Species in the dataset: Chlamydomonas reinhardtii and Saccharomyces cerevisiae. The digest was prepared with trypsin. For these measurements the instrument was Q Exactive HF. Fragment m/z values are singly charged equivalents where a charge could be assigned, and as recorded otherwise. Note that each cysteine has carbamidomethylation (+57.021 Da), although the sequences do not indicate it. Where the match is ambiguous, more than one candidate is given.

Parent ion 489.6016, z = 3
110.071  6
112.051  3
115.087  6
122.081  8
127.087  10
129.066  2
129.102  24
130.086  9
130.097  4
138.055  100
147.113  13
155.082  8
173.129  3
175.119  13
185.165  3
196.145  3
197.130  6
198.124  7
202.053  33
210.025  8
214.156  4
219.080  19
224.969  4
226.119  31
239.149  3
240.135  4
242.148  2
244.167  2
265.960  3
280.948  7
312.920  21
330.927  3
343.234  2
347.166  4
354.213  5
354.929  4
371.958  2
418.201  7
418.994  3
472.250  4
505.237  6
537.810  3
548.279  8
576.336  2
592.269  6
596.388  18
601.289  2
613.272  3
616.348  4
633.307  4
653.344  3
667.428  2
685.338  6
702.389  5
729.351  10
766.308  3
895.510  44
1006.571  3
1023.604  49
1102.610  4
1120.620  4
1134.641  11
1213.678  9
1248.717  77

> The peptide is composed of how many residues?
It contains 14 residues.

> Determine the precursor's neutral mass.
1465.783 Da, calculated as (m/z − 1.00728) × 3.

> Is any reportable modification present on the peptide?
Yes, the following: oxidation on M2.

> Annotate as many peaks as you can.
m/z 129.102: y1-H2O
m/z 130.086: y1-NH3
m/z 147.113: y1
m/z 155.082: b2-CH4SO
m/z 219.080: b2
m/z 343.234: y3
m/z 354.213: int. PQK
m/z 576.336: y11 2+
m/z 596.388: y5
m/z 616.348: y12-NH3 2+
m/z 667.428: y6
m/z 895.510: y9
m/z 1006.571: y10-NH3
m/z 1023.604: y10
m/z 1134.641: y11-NH3
m/z 1248.717: y12

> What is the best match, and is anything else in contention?
AM[Oxidation]PQKGGNAPRPVK
Confidence in the match: confident